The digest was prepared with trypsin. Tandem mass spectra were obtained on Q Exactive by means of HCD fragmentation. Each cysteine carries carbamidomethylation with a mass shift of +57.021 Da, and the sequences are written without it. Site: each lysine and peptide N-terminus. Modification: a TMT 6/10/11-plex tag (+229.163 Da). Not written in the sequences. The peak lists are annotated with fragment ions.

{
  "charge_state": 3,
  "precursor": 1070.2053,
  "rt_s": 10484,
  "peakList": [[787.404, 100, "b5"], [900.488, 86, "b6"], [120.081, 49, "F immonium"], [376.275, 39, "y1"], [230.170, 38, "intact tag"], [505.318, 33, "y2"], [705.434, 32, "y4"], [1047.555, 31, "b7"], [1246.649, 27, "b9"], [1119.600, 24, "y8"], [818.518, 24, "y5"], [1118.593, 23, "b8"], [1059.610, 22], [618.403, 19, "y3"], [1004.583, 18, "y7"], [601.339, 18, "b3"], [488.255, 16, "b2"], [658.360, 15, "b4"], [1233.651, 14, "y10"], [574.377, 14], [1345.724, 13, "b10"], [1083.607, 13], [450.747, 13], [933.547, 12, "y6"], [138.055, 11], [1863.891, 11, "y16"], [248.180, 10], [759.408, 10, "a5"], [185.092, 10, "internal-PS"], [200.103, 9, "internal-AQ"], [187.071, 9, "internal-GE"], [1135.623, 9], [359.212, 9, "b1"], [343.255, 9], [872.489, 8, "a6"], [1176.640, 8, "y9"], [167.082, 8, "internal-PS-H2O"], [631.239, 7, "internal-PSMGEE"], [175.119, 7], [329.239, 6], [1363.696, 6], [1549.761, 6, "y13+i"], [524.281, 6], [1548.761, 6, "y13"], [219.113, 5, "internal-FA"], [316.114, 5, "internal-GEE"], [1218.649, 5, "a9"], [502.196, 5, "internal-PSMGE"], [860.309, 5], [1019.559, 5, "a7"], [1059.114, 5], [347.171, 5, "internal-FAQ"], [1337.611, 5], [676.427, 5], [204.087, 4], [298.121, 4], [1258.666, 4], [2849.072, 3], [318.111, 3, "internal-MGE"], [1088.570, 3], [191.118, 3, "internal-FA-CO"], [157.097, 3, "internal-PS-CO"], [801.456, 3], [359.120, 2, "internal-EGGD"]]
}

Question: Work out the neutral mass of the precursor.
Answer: The value is 3207.594 Da, the product of (m/z − 1.00728) and 3.

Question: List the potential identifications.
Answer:
* EELGELFAQVPSMGEEGGDADLSIEK (99%)